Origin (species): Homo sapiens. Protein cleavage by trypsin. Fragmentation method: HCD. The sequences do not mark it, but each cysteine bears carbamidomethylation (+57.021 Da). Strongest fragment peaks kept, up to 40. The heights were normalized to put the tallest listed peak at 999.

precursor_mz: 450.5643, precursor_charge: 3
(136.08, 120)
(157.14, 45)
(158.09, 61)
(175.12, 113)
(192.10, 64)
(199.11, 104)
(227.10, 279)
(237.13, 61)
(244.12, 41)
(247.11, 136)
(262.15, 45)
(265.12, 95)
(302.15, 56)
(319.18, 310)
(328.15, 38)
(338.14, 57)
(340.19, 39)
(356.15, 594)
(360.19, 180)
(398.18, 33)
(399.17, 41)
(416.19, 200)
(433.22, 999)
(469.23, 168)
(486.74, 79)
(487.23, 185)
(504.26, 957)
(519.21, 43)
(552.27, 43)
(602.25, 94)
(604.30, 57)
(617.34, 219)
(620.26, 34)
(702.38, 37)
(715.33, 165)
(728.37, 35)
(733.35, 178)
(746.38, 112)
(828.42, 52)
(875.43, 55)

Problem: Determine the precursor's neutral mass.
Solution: (m/z − 1.00728) × 3 = 1348.671 Da.

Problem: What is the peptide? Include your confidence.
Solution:
1) YTIPEELANGSR (99%)

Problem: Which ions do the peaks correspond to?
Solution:
* 136.08 = Imm-Y
* 158.09 = y1-NH3
* 175.12 = y1
* 199.11 = internal-PE-CO
* 227.10 = internal-PE
* 237.13 = a2
* 244.12 = y5-NH3^2
* 247.11 = b2-H2O
* 262.15 = y2
* 265.12 = b2
* 302.15 = y3-NH3
* 319.18 = y3
* 338.14 = internal-PEE-H2O
* 340.19 = internal-IPE
* 356.15 = internal-PEE
* 360.19 = b3-H2O
* 416.19 = y4-NH3
* 433.22 = y4
* 469.23 = internal-IPEE
* 486.74 = y9^2
* 487.23 = y5-NH3
* 504.26 = y5
* 604.30 = b5
* 617.34 = y6
* 715.33 = b6-H2O
* 728.37 = y7-H2O
* 733.35 = b6
* 746.38 = y7
* 828.42 = b7-H2O
* 875.43 = y8

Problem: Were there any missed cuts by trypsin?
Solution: Missed cleavages: none.